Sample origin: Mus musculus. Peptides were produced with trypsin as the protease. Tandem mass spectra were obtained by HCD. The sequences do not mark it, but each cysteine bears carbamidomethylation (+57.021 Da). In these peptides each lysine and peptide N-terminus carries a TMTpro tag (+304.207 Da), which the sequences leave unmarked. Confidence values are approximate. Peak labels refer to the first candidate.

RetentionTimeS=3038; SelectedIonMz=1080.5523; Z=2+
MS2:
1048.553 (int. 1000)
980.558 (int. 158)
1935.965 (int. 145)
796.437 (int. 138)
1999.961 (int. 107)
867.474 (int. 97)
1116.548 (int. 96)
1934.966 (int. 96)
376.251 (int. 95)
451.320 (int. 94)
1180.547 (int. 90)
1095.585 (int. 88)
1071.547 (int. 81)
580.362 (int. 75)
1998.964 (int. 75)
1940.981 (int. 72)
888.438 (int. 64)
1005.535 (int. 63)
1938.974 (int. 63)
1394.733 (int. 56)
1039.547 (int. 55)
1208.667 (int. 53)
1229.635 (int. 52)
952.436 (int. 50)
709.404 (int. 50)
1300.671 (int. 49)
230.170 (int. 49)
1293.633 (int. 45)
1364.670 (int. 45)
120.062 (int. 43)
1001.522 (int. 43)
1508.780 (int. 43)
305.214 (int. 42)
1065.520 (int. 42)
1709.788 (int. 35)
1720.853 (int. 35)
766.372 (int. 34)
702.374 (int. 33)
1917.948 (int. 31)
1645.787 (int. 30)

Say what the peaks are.
  1048.553 precursor-CH4SO++
  980.558 y6
  796.437 y4
  867.474 y5
  1116.548 b8-CH4SO
  376.251 b1
  451.320 y1
  1180.547 b8
  1095.585 y7
  1071.547 precursor-H2O++
  580.362 y2
  888.438 b6-CH4SO
  1394.733 y10
  1208.667 y8
  1229.635 b9-CH4SO
  952.436 b6
  709.404 y3
  1300.671 b10-CH4SO
  1293.633 b9
  1364.670 b10
  1001.522 b7-CH4SO
  1508.780 y11
  305.214 intact tag
  1065.520 b7
  1709.788 b13
  1720.853 y13-CH4SO
  766.372 b4
  702.374 b4-CH4SO
  1645.787 b13-CH4SO

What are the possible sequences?
AM(ox)ENGEIDLASEEK
Est. probability: 0.99
Other contenders: n/a

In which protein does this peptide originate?
Oxysterol-binding protein-related protein 1 (Osbpl1a, Q91XL9), residues 880 to 893.

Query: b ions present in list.
b1, b4, b6, b7, b8, b9, b10 and b13.